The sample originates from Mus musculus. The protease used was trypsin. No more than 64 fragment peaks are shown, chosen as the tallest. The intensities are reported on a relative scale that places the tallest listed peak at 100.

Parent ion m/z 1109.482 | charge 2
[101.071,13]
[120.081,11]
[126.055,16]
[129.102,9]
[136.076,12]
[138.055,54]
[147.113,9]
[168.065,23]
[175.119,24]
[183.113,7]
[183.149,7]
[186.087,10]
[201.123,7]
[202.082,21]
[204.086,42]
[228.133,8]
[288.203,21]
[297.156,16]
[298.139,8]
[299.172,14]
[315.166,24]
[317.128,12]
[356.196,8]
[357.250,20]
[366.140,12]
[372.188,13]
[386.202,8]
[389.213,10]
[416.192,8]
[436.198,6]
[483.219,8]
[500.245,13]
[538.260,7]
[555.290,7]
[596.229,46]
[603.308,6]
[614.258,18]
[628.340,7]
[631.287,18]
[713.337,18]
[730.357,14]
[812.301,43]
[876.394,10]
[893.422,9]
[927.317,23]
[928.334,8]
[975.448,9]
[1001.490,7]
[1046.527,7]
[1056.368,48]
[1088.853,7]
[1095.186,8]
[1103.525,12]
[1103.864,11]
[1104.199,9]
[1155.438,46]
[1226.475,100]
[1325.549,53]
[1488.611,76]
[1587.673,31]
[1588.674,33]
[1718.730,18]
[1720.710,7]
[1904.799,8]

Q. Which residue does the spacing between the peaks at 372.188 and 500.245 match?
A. Between the peaks lies a gap of 128.057, matching glutamine (Q), for which the residue mass is 128.059.

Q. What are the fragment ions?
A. 1226.475 = y10; 1488.611 = y12; 1325.549 = y11; 1056.368 = y8; 1155.438 = y9; 596.229 = y4; 812.301 = y6; 1588.674 = y13 13C; 1587.673 = y13; 315.166 = b3; 175.119 = y1; 202.082 = b2; 631.287 = b6; 1718.730 = y14; 614.258 = b6-NH3; 297.156 = b3-H2O; 299.172 = LGQ internal; 730.357 = b7; 101.071 = Imm-Q; 372.188 = b4; 500.245 = b5; 136.076 = Imm-Y; 317.128 = GQM internal; 186.087 = GQ internal; 876.394 = b8-NH3; 893.422 = b8; 298.139 = b3-NH3; 483.219 = b5-NH3; 386.202 = SLGQ internal; 201.123 = SL internal; 183.113 = SL-H2O internal; 436.198 = y3

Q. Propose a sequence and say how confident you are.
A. NSLGQMVYVAVEDTDC[Carbamidomethyl]C[Carbamidomethyl]TR
Confidence: 99%
Could also be: nothing close

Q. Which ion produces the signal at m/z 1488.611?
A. m/z 1488.611: y12, the last 12 residues (YVAVEDTDCCTR), charge 1+.

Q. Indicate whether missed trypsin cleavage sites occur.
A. None.

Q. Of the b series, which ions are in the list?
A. b2, b3, b4, b5, b6, b7 and b8.